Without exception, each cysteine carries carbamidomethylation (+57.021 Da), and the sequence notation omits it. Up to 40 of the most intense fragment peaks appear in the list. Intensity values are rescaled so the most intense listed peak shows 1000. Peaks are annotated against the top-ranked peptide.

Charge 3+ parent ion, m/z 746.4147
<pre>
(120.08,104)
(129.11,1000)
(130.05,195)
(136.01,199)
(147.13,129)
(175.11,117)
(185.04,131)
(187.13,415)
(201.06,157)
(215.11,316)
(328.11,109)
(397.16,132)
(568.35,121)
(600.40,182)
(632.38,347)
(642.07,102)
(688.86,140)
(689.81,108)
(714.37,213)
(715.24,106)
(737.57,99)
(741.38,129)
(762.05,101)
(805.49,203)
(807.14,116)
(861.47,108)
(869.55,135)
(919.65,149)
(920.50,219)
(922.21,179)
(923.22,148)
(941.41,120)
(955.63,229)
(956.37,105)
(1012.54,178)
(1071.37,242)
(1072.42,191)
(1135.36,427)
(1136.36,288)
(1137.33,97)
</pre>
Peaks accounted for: 147.13 [y1], 397.16 [y3], 762.05 [y13²⁺], 805.49 [y14²⁺], 869.55 [y15²⁺], 955.63 [y17²⁺], 1012.54 [y18²⁺], 215.11 [b2], 328.11 [b3], 129.11 [y1-H2O], 187.13 [a2], 600.40 [a6], 120.08 [F immonium], 136.01 [Y immonium]
Peptide call: TLLATQSNQSAVRPFLIYSK - fairly confident, 90%
PTMs: none
Chemical formula: C101H165N27O30
Calculated mass: 2236.2216 Da
Backbone bonds with an ion: 7 of 19
Protein match: Ubiquitin carboxyl-terminal hydrolase 36 (scny, Q9VRP5)
Neutral mass: 2236.222 Da

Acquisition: The study covers Drosophila melanogaster and Homo sapiens. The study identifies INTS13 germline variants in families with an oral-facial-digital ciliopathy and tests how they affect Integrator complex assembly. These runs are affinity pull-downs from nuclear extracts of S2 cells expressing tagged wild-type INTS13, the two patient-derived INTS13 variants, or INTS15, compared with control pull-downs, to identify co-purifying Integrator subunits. Conditions of this sample: strain: S2. Digest: trypsin. Acquired on Orbitrap Fusion. Low-resolution MS/MS; allow 0.5 m/z on fragment masses.